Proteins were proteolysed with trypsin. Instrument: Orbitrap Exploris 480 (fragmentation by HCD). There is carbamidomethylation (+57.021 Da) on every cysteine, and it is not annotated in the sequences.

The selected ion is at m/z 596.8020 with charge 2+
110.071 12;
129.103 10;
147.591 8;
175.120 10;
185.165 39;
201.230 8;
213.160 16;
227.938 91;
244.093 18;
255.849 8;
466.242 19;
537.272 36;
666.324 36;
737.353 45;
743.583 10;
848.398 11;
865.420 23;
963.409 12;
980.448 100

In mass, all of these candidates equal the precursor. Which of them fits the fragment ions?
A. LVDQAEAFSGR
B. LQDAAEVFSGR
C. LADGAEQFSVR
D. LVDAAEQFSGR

LVDQAEAFSGR, labeled A. A count of matched b and y ions gives 7 for A, 2 for B, 1 for C and 5 for D.

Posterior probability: 99%
Fragment assignments:
m/z 175.120: y1
m/z 466.242: y4
m/z 666.324: y6
m/z 737.353: y7
m/z 865.420: y8
m/z 980.448: y9
m/z 213.160: b2
m/z 848.398: y8-NH3
m/z 185.165: a2
m/z 244.093: internal DQ